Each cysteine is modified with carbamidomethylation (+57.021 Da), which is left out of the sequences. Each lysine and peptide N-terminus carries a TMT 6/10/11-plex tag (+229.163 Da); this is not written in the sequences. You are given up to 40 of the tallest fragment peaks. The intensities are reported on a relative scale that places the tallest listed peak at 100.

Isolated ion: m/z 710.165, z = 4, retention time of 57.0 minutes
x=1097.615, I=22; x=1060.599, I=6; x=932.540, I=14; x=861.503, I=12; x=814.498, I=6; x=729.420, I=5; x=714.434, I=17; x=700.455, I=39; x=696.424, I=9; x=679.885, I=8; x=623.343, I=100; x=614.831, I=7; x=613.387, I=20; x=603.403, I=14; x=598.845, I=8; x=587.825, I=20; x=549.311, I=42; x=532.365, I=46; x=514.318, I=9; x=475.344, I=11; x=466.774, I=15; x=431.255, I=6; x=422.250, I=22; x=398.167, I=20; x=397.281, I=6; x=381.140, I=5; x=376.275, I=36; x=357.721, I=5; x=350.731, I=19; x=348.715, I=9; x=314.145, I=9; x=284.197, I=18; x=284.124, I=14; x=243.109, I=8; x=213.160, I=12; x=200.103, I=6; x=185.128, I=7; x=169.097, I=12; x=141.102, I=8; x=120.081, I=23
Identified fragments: y1 (376.275), y2 (475.344), y3 (532.365), y4 (603.403), y5 (700.455), y5++ (350.731), y6 (814.498), y9 (1097.615), y9++ (549.311), y10++ (598.845), b3 (514.318), b4 (613.387), b5 (714.434), b6 (861.503), b7 (932.540), b8 (1060.599), b5-H2O (696.424), int PA-CO (141.102), int PA (169.097), int AL (185.128), int AQ (200.103), int LV (213.160), int QN (243.109), int PAD (284.124), int ALV (284.197), int AQN (314.145), int ALVL (397.281), int PADN (398.167), F immonium (120.081)
Peptide call: ANVVTFAQNALVLAVPADNPAGVK (secure, 99%)
PTMs: only the fixed ones | Elemental formula: C123[13C]8H215N31[15N]2O36 | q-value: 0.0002 | Taxon: Oceanidesulfovibrio marinus | Observed mass: 2836.631 Da | Stretches of unproven order: A1-V3, N9-A14, P16-D18

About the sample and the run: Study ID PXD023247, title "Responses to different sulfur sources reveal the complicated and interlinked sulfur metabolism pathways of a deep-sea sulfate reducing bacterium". Derived from Oceanidesulfovibrio marinus. Conditions of this sample: run type: fraction series; strain: CS1; material: cells. The peptides come from proteins digested with trypsin. Instrument used: Q Exactive Plus. Fragmentation used: HCD.